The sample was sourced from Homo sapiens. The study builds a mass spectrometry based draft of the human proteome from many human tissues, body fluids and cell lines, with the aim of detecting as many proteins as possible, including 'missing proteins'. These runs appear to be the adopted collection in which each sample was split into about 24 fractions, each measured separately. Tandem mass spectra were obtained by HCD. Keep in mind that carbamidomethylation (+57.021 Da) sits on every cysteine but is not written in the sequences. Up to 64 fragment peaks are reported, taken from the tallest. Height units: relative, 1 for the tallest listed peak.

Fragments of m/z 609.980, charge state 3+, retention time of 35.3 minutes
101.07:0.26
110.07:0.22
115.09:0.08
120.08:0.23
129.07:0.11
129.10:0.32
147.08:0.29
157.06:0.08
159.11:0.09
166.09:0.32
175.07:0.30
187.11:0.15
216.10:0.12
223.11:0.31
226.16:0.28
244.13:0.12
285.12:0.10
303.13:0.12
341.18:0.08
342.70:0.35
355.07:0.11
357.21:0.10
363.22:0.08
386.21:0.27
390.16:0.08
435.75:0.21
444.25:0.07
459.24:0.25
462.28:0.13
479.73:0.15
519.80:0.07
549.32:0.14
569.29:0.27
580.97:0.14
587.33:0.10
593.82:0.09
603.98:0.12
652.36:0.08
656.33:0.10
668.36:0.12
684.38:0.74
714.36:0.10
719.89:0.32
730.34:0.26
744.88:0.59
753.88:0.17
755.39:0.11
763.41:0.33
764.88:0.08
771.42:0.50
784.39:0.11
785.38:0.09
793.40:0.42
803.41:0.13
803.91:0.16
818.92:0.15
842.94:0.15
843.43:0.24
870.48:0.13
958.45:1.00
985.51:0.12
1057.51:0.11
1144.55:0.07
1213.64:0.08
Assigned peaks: y1 (166.09), y2 (223.11), y4 (459.24), y5 (587.33), y6 (684.38), y6++ (342.70), y7 (771.42), y7++ (386.21), y8 (870.48), y8++ (435.75), y9 (985.51), y13++ (719.89), y14++ (763.41), y16+++ (580.97), b2 (175.07), b3 (303.13), b4 (390.16), b7 (730.34), b9 (958.45), b9++ (479.73), b10 (1057.51), b11 (1144.55), b14++ (753.88), b15++ (803.41), y15-NH3++ (818.92), b2-H2O (157.06), b3-H2O (285.12), b14-H2O++ (744.88), a2 (147.08), precursor-H2O+++ (603.98), VS-CO internal (159.11), VS internal (187.11), SQ internal (216.10), PK internal (226.16), KD internal (244.13), KDI internal (357.21), PKH internal (363.22), PKHV internal (462.28), PKDID internal (569.29), PKDIDV internal (668.36), Imm-Q (101.07), Imm-H (110.07), Imm-F (120.08), b15++ M+1 (803.91)
Candidate peptides:
1. SSQSPKDIDVSPKHVGF	0.99
Modifications: none